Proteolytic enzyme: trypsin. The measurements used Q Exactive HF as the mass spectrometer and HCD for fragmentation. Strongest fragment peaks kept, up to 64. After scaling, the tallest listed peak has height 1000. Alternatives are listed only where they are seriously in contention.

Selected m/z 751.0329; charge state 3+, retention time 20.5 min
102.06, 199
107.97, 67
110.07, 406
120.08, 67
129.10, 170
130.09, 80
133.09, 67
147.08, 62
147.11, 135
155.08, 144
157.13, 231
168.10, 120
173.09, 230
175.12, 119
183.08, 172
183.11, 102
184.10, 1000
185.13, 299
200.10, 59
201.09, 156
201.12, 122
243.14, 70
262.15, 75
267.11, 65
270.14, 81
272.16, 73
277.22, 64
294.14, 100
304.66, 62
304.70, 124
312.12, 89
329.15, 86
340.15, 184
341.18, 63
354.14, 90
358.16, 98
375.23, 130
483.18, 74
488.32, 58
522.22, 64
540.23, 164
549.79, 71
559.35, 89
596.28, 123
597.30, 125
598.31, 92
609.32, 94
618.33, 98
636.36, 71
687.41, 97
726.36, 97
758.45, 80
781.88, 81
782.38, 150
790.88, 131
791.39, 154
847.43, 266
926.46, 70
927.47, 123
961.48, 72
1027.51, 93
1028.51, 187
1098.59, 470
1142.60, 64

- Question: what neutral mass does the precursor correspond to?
  2250.077 Da. Working: subtract the proton mass 1.00728 from the m/z, then multiply by 3.

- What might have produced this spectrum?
  1. EAEK(succ)LESEHPDQAQAILSR (near certain, 99%)

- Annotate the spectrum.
  1098.59 = y10, 110.07 = immonium H, 185.13 = AI internal, 847.43 = y15++, 157.13 = AI-CO internal, 173.09 = a2, 102.06 = a1, 340.15 = EK(succ)-H2O internal, 183.08 = b2-H2O, 540.23 = b4-H2O, 201.09 = b2, 791.39 = y14++ M+1, 782.38 = y14-NH3++, 790.88 = y14++, 375.23 = y3, 201.12 = LS internal, 175.12 = y1, 183.11 = LS-H2O internal, 358.16 = EK(succ) internal, 618.33 = y11++, 687.41 = y6, 726.36 = y13++, 609.32 = y11-H2O++, 354.14 = SEH internal, 559.35 = y5, 312.12 = b3-H2O, 781.88 = y14-H2O++, 758.45 = y7, 262.15 = y2, 483.18 = ESEH internal, 961.48 = y16++, 549.79 = y10++, 243.14 = LE internal, 267.11 = EH internal, 200.10 = QA internal, 488.32 = y4

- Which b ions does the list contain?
  b2.

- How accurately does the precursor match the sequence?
  Theory gives m/z 751.0327; the error is then +0.2 ppm.